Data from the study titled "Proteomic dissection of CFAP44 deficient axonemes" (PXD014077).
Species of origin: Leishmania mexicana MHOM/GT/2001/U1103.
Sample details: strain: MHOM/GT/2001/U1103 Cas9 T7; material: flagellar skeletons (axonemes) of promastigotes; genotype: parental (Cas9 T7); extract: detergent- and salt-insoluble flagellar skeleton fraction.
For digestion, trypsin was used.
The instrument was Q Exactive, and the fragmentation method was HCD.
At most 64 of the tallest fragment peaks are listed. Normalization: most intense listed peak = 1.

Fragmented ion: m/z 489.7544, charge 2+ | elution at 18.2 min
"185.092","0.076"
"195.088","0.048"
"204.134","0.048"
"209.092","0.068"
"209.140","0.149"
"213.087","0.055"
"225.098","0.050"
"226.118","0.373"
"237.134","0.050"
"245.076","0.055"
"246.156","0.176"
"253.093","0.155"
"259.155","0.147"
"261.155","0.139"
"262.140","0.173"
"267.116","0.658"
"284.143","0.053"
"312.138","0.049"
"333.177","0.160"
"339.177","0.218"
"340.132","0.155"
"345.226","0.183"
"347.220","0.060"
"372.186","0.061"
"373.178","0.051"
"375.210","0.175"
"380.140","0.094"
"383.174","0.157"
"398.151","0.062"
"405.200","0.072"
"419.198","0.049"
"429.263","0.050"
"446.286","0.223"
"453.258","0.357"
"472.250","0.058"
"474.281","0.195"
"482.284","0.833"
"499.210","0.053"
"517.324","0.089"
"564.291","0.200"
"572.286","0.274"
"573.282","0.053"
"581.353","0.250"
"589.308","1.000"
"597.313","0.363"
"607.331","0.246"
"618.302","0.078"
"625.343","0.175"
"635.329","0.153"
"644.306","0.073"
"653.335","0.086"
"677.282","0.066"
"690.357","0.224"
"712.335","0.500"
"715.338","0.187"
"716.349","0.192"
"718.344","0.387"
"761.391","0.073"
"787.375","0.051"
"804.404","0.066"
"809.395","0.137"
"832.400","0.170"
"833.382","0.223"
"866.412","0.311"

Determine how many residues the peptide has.
It has 8 residues.

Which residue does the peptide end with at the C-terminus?
Lysine, symbol K.

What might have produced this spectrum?
- RFAVDENK (high, 95%)

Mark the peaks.
261.155,y(2)
375.210,b(3)
474.281,b(4)
589.308,b(5)
718.344,b(6)
832.400,b(7)
372.186,y(3)-H2O
373.178,y(3)-NH3
804.404,y(7)-H2O
572.286,b(5)-NH3
347.220,a(3)
446.286,a(4)
690.357,a(6)
Another precursor seems to contribute: LGPDDHVAR (2+, m/z 490.25): y(2) 246.156, y(3) 345.226, y(4) 482.284, y(5) 597.313, y(6) 712.335, y(8) 866.412